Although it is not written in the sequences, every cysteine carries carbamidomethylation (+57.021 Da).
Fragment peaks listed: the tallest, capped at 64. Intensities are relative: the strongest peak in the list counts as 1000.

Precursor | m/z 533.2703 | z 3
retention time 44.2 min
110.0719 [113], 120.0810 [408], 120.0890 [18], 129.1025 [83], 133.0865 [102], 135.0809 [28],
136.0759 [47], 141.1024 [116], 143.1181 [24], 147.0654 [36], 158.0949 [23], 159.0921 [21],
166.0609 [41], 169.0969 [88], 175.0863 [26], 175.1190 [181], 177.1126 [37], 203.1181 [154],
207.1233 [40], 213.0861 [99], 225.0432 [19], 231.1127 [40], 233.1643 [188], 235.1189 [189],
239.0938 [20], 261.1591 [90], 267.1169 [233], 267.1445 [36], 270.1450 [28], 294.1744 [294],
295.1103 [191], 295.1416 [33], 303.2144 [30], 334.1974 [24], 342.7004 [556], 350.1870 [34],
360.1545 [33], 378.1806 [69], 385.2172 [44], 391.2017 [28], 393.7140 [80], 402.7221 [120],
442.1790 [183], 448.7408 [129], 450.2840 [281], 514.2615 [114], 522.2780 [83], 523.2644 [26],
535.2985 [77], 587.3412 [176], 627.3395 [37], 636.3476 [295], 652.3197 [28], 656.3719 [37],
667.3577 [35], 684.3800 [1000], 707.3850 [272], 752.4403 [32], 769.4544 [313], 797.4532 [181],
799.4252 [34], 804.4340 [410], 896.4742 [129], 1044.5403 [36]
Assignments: 342.7004 [y5++], 120.0810 [Imm-F], 294.1744 [y4++], 450.2840 [y3], 267.1169 [a2], 295.1103 [b2], 442.1790 [b3], 175.1190 [y1], 587.3412 [y4], 448.7408 [y7++], 896.4742 [y7], 110.0719 [Imm-H], 522.2780 [y8++], 378.1806 [b3-CH4SO], 231.1127 [b2-CH4SO], 799.4252 [y6], 360.1545 [internal FPD], 303.2144 [y2], 158.0949 [y1-NH3]
Putative IDs:
* M(ox)FFLFPDPHFKR, 0.99
Error: -1.3 ppm
Taxon: Homo sapiens
Observed mass: 1596.789 Da
Residues whose order the peaks leave open: M1-F2

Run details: Organism: Homo sapiens. Experimental condition: strain: HEK293T; material: cells; treatment: paclitaxel (mitotic arrest); time: mitosis; medium: DMEM with 10% fetal bovine serum; extract: anti-FLAG immunoprecipitation, in-gel digest. Cleaved with trypsin. Spectra were acquired by HCD fragmentation; the instrument was Q Exactive HF.